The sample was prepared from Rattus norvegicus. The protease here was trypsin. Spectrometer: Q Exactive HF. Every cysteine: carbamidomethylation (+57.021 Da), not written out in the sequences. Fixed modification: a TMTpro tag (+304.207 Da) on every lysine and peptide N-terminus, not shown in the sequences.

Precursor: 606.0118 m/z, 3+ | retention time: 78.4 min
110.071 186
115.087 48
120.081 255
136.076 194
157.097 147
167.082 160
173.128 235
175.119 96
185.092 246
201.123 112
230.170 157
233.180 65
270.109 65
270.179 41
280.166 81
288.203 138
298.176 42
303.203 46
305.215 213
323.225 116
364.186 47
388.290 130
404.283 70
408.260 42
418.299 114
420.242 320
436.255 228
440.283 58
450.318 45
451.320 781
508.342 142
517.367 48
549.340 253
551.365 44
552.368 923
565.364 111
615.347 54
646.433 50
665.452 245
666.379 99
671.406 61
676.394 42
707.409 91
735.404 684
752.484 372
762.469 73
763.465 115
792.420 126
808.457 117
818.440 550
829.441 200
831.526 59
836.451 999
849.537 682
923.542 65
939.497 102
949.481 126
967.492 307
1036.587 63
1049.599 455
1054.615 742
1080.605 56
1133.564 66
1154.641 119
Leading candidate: MLGETMPSITK
Confidence: 99%
Modifications: only the fixed ones | Chemical formula: C67[13C]14H140N14[15N]4O23S2 | Calculated monoisotopic mass: 1815.0131 Da | Share of listed intensity explained: 62% | Backbone bonds with an ion: 9 of 10 | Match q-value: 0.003 | Taxon: Rattus norvegicus | Measured neutral mass: 1815.014 Da
Explained peaks: int PS-CO at 157.10 | int PS-H2O at 167.08 | int SI-CO at 173.13 | int PS at 185.09 | int SI at 201.12 | int PSI-H2O at 280.17 | int PSI at 298.18 | cleaved tag at 305.22 | a1 at 408.26 | b1 at 436.26 | y1 at 451.32 | b2 at 549.34 | y2 at 552.37 | y3 at 665.45 | a4 at 707.41 | b4 at 735.40 | y4 at 752.48 | a5 at 808.46 | b5-H2O at 818.44 | y5-H2O at 831.53 | b5 at 836.45 | y5 at 849.54 | a6 at 939.50 | b6-H2O at 949.48 | b6 at 967.49 | b8-H2O at 1133.56